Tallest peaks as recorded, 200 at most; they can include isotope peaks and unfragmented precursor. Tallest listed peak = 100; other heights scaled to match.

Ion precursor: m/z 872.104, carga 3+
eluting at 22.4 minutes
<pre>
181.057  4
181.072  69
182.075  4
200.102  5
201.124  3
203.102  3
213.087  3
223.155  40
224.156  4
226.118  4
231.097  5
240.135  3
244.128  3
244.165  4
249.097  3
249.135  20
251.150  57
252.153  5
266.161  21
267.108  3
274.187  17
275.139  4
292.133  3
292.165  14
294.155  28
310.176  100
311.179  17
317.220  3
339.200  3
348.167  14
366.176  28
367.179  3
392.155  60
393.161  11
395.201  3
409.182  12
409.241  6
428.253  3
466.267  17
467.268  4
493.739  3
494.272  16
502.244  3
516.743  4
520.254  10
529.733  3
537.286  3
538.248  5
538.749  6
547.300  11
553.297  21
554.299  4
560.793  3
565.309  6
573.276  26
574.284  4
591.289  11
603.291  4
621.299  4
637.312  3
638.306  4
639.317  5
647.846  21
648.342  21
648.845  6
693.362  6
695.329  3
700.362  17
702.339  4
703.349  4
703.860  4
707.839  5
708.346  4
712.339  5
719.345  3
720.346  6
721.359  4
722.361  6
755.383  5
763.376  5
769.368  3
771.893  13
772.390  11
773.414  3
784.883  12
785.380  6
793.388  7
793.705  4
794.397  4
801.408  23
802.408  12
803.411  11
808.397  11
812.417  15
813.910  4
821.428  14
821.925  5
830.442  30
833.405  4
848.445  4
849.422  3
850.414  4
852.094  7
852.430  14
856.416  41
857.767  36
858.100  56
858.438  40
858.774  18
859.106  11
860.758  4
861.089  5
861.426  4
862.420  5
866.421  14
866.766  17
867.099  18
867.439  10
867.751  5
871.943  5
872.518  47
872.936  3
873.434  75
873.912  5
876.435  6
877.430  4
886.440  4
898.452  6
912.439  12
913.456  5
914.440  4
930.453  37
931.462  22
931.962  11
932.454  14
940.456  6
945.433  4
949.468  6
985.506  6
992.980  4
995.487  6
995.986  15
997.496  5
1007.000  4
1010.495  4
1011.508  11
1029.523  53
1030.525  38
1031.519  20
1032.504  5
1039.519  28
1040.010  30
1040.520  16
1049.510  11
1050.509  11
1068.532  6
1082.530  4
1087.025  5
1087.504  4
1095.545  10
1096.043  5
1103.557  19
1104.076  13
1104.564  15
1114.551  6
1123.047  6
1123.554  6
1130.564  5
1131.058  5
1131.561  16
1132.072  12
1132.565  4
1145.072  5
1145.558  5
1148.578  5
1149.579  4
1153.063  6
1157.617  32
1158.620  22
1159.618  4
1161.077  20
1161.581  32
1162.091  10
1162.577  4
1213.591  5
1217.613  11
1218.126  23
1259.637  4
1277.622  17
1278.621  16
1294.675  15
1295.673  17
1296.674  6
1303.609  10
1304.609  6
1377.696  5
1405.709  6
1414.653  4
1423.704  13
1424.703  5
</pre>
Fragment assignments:
y2 +YK	310.176
y3 +V	409.241
y4 +G	466.267
y5 +S	553.297
y6 +F	700.362
y7 +T	801.408
y8 +E	930.453
y9 +V	1029.523
b2 +HL	251.150
b3 +D	366.176
b4 +K	494.272
b5 +A	565.309
b6 +Q	693.362
b7 +Q	821.428
b9 +NN	1049.510
b10 +V	1148.578
b11 +E	1277.622
b11 2+	639.317
b12 2+ +H	707.839
b13 2+ +K[Carbamyl]	793.388
b20 2+	1153.063
y2-H2O	292.165
y8-H2O	912.439
y9-H2O	1011.508
b3-H2O	348.167
b5-H2O	547.300
b9-NH3 2+	516.743
b10-H2O	1130.564
b10-NH3	1131.561
b13-NH3 2+	784.883
b15-H2O 2+	898.452
b16-NH3 2+	949.468
a2	223.155
precursor-NH3 3+	866.421
int. AQ	200.102
int. ET-CO	203.102
int. ET-H2O	213.087
int. ET	231.097
int. DK	244.128
int. EH-H2O	249.097
int. EH	267.108
a2 isotope	224.156
b2 isotope	252.153
y2 isotope	311.179
b3 isotope	367.179
y4 isotope	467.268
y5 isotope	554.299
b12 2+ isotope	708.346
b13-NH3 2+ isotope	785.380
y7 isotope	802.408
y7 2nd isotope	803.411
y8 isotope	931.462
y9 isotope	1030.525
y9 2nd isotope	1031.519
b9 isotope	1050.509
b10-NH3 isotope	1132.565
b10 isotope	1149.579
b11 isotope	1278.621
Peptide call: HLDKAQQNNVEHK[Carbamyl]VETFSGVYK
Estimated confidence: 0.65
Other possibilities: [Carbamyl]-HLDKAQQNNVEHKVETFSGVYK (0.30)
The fragments leave the site open.
Protein match: Small ribosomal subunit protein eS7 (RPS7, P62081)
Observed mass: 2613.290 Da

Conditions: The material is from Homo sapiens. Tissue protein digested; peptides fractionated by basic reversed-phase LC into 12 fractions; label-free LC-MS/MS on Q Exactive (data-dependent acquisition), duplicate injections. Sample details: material: lung tissue; clinical group: lung squamous cell carcinoma tumor; method: label-free LC-MS/MS, Q Exactive, basic reversed-phase fractionation; fraction: bRPLC fraction 04. Spectra were acquired by HCD fragmentation.